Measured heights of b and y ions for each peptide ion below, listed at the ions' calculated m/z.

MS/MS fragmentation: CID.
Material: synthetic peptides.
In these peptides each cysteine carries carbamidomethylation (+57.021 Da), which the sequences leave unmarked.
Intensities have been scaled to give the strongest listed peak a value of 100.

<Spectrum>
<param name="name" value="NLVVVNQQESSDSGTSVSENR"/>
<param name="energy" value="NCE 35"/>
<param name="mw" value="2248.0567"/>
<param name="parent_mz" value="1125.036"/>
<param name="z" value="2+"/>
<mass_to_charge>327.20 418.20 426.27 505.24 525.34 526.24 569.75 604.30 639.38 691.34 741.82 767.44 792.38 805.85 849.41 862.87 895.50 912.40 936.44 961.94 1011.47 1024.54 1051.47 1068.01 1111.57 1138.50 1198.61 1225.53 1313.63 1354.57 1400.67 1457.69 1482.63 1558.73 1610.69 1645.77 1724.73 1744.83 1823.80 1831.87 1922.87 1960.91</mass_to_charge>
<y>15.0 9.0 24.0 100.0 14.0 3.0 4.0 18.0 4.0 61.0 1.0 12.0 21.0 5.0 58.0 7.0 20.0 13.0 62.0 30.0 19.0 31.0 44.0 6.0 17.0 40.0 15.0 88.0 37.0 57.0 18.0 5.0 38.0 27.0 29.0 5.0 75.0 37.0 38.0 8.0 23.0 9.0</y>
<assignment>"b3" "y3" "b4" "y4" "b5" "y10^2+" "y11^2+" "y5" "b6" "y6" "y14^2+" "b7" "y7" "y15^2+" "y8" "y16^2+" "b8" "y17^2+" "y9" "y18^2+" "y19^2+" "b9" "y10" "y20^2+" "b10" "y11" "b11" "y12" "b12" "y13" "b13" "b14" "y14" "b15" "y15" "b16" "y16" "b17" "y17" "b18" "y18" "b19"</assignment>
</Spectrum>

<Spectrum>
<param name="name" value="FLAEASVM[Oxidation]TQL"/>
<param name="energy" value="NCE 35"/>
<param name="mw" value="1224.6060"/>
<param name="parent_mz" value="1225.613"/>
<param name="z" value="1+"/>
<mass_to_charge>461.24 508.24 532.28 607.31 619.31 694.34 718.38 765.38 865.41 894.42 965.46 966.46 1078.54 1094.52</mass_to_charge>
<y>2.0 13.0 4.0 5.0 5.0 12.0 24.0 13.0 23.0 15.0 23.0 22.0 2.0 100.0</y>
<assignment>"b4" "y4" "b5" "y5" "b6" "y6" "b7" "y7" "b8" "y8" "y9" "b9" "y10" "b10"</assignment>
</Spectrum>

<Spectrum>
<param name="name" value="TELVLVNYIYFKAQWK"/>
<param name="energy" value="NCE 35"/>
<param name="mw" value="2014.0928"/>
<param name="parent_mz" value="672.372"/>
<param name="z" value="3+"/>
<mass_to_charge>231.10 333.19 344.18 404.23 443.25 461.25 532.29 542.30 556.33 623.83 655.40 660.38 680.86 730.39 742.41 769.45 777.93 786.93 807.45 836.47 841.96 893.01 932.51 935.00 957.53 1045.59 1083.60 1246.66 1360.70 1554.86</mass_to_charge>
<y>2.0 15.0 14.0 3.0 15.0 14.0 3.0 46.0 26.0 17.0 92.0 67.0 100.0 14.0 6.0 7.0 9.0 12.0 3.0 6.0 15.0 13.0 2.0 11.0 58.0 1.0 6.0 1.0 2.0 2.0</y>
<assignment>"b2" "y2" "b3" "y6^2+" "b4" "y3" "y4" "y8^2+" "b5" "y9^2+" "b6" "y5" "y10^2+" "y11^2+" "b12^2+" "b7" "b13^2+" "y12^2+" "y6" "y13^2+" "b14^2+" "y14^2+" "b8" "b15^2+" "y15^2+" "b9" "y8" "y9" "y10" "b13"</assignment>
</Spectrum>

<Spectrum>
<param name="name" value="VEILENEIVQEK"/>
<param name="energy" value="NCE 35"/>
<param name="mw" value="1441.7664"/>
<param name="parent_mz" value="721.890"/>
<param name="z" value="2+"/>
<mass_to_charge>229.12 276.16 342.20 373.21 404.21 455.29 503.28 551.29 584.33 607.83 616.37 672.36 698.37 745.41 827.41 859.45 940.50 988.49 1039.57 1101.58 1167.63 1214.66 1296.67</mass_to_charge>
<y>25.0 12.0 33.0 2.0 54.0 16.0 76.0 3.0 25.0 79.0 34.0 8.0 11.0 20.0 23.0 74.0 40.0 100.0 58.0 85.0 28.0 45.0 22.0</y>
<assignment>"b2" "y2" "b3" "y6^2+" "y3" "b4" "y4" "y9^2+" "b5" "y10^2+" "y5" "y11^2+" "b6" "y6" "b7" "y7" "b8" "y8" "b9" "y9" "b10" "y10" "b11"</assignment>
</Spectrum>

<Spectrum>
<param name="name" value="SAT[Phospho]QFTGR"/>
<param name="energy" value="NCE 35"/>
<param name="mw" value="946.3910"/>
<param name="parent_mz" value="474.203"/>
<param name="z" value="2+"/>
<mass_to_charge>159.08 175.12 232.14 240.63 304.66 333.19 340.09 395.17 430.69 468.15 480.26 608.32 615.22 716.27 773.29 789.33</mass_to_charge>
<y>21.0 10.0 37.0 2.0 16.0 71.0 24.0 20.0 13.0 2.0 100.0 48.0 24.0 9.0 6.0 42.0</y>
<assignment>"b2" "y1" "y2" "y4^2+" "y5^2+" "y3" "b3" "y6^2+" "y7^2+" "b4" "y4" "y5" "b5" "b6" "b7" "y6"</assignment>
</Spectrum>

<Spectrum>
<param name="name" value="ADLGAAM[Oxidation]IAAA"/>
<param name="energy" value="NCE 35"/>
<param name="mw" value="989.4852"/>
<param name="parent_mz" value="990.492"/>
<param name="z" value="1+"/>
<mass_to_charge>492.25 563.29 646.29 691.34 759.37 804.43 830.41 901.44 919.46</mass_to_charge>
<y>2.0 1.0 9.0 3.0 37.0 5.0 53.0 100.0 1.0</y>
<assignment>"y5" "y6" "b7" "y8" "b8" "y9" "b9" "b10" "y10"</assignment>
</Spectrum>

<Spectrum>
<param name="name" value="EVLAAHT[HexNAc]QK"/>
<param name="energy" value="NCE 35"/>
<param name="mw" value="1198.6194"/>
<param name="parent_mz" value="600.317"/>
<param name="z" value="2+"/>
<mass_to_charge>229.12 275.17 342.20 394.20 413.24 429.72 484.28 486.26 535.80 579.30 621.34 716.36 787.39 858.43 925.46 971.52 1053.52</mass_to_charge>
<y>28.0 4.0 27.0 1.0 22.0 4.0 21.0 100.0 15.0 38.0 36.0 65.0 63.0 34.0 3.0 15.0 9.0</y>
<assignment>"b2" "y2" "b3" "y5^2+" "b4" "y6^2+" "b5" "y7^2+" "y8^2+" "y3" "b6" "y4" "y5" "y6" "b7" "y7" "b8"</assignment>
</Spectrum>

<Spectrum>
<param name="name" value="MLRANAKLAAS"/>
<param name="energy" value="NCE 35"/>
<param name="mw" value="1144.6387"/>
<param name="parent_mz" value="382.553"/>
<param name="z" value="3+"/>
<mass_to_charge>177.09 245.13 293.66 329.18 361.21 373.21 393.23 401.23 449.77 451.26 472.27 485.29 489.30 507.81 520.81 560.34 586.31 657.35</mass_to_charge>
<y>1.0 4.0 1.0 1.0 23.0 2.0 1.0 3.0 3.0 21.0 1.0 14.0 3.0 100.0 85.0 1.0 2.0 7.0</y>
<assignment>"y2" "b2" "b5^2+" "b6^2+" "y4" "y8^2+" "b7^2+" "b3" "b8^2+" "y9^2+" "b4" "b9^2+" "y5" "y10^2+" "b10^2+" "y6" "b5" "b6"</assignment>
</Spectrum>

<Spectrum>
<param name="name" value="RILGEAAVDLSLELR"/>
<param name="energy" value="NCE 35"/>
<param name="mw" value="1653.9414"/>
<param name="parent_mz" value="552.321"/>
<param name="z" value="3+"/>
<mass_to_charge>175.12 270.19 288.20 309.18 320.69 356.21 365.73 383.28 405.75 417.25 423.24 440.30 463.26 472.77 508.29 519.80 530.33 543.81 563.32 569.34 617.36 619.86 640.38 684.38 693.39 711.41 730.45 740.92 810.48 845.47 925.51 944.54 1038.59</mass_to_charge>
<y>7.0 2.0 25.0 2.0 2.0 22.0 7.0 2.0 45.0 61.0 10.0 2.0 40.0 13.0 4.0 100.0 60.0 12.0 32.0 5.0 78.0 13.0 12.0 54.0 2.0 53.0 15.0 36.0 12.0 42.0 22.0 5.0 2.0</y>
<assignment>"y1" "b2" "y2" "y5^2+" "b6^2+" "b7^2+" "y6^2+" "b3" "b8^2+" "y3" "y7^2+" "b4" "b9^2+" "y8^2+" "y9^2+" "b10^2+" "y4" "y10^2+" "b11^2+" "b5" "y5" "b12^2+" "b6" "b13^2+" "y13^2+" "b7" "y6" "b14^2+" "b8" "y7" "b9" "y8" "b10"</assignment>
</Spectrum>

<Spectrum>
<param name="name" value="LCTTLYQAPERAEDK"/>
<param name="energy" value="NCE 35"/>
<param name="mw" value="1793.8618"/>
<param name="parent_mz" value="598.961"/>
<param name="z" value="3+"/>
<mass_to_charge>262.14 274.12 375.17 422.71 458.23 522.26 589.30 603.79 660.33 710.86 752.36 761.38 767.37 841.40 844.42</mass_to_charge>
<y>2.0 11.0 2.0 1.0 2.0 2.0 2.0 1.0 10.0 17.0 5.0 100.0 2.0 12.0 2.0</y>
<assignment>"y2" "b2" "b3" "y7^2+" "y8^2+" "y9^2+" "b5" "y10^2+" "y11^2+" "y12^2+" "b6" "y13^2+" "b13^2+" "y14^2+" "y7"</assignment>
</Spectrum>

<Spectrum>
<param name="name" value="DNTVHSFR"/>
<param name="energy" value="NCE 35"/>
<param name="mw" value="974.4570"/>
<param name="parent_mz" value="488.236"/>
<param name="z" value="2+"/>
<mass_to_charge>175.12 230.08 273.64 322.19 323.18 331.12 373.70 409.22 430.19 430.72 546.28 567.25 645.35 654.28 746.39 801.35</mass_to_charge>
<y>3.0 12.0 12.0 7.0 6.0 15.0 19.0 39.0 3.0 48.0 100.0 15.0 33.0 3.0 15.0 1.0</y>
<assignment>"y1" "b2" "y4^2+" "y2" "y5^2+" "b3" "y6^2+" "y3" "b4" "y7^2+" "y4" "b5" "y5" "b6" "y6" "b7"</assignment>
</Spectrum>

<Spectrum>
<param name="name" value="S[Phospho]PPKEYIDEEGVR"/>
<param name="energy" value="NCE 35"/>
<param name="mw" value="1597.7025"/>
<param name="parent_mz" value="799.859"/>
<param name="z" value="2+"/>
<mass_to_charge>331.21 460.25 589.29 619.25 667.83 704.32 716.36 782.31 817.41 980.47 1010.42 1109.51 1237.61</mass_to_charge>
<y>4.0 3.0 10.0 2.0 20.0 3.0 100.0 5.0 2.0 4.0 2.0 4.0 3.0</y>
<assignment>"y3" "y4" "y5" "b5" "y11^2+" "y6" "y12^2+" "b6" "y7" "y8" "b8" "y9" "y10"</assignment>
</Spectrum>

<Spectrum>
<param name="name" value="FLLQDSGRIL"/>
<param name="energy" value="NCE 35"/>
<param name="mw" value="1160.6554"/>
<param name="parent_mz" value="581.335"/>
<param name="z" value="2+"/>
<mass_to_charge>245.19 261.16 374.24 394.72 401.29 451.26 458.31 459.25 502.30 507.80 515.79 545.34 617.33 660.37 704.36 761.38 788.43 901.51 917.48 1014.59 1030.57</mass_to_charge>
<y>7.0 36.0 12.0 5.0 4.0 45.0 16.0 38.0 35.0 16.0 100.0 29.0 13.0 37.0 4.0 3.0 45.0 41.0 25.0 2.0 12.0</y>
<assignment>"y2" "b2" "b3" "y7^2+" "y3" "y8^2+" "y4" "b8^2+" "b4" "y9^2+" "b9^2+" "y5" "b5" "y6" "b6" "b7" "y7" "y8" "b8" "y9" "b9"</assignment>
</Spectrum>

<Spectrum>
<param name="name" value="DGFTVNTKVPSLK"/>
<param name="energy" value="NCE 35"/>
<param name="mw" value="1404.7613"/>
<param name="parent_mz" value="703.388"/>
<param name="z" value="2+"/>
<mass_to_charge>260.20 320.12 347.23 386.75 421.17 443.77 444.28 493.31 520.24 543.35 543.83 617.36 630.34 634.28 645.87 671.45 735.33 772.49 863.43 886.54 962.49 985.60 1059.55 1086.65 1146.58 1259.66</mass_to_charge>
<y>4.0 6.0 5.0 2.0 9.0 2.0 86.0 8.0 3.0 19.0 38.0 12.0 1.0 2.0 100.0 19.0 5.0 21.0 7.0 70.0 68.0 26.0 2.0 15.0 4.0 10.0</y>
<assignment>"y2" "b3" "y3" "y7^2+" "b4" "y8^2+" "y4" "y9^2+" "b5" "y5" "y10^2+" "y11^2+" "b12^2+" "b6" "y12^2+" "y6" "b7" "y7" "b8" "y8" "b9" "y9" "b10" "y10" "b11" "b12"</assignment>
</Spectrum>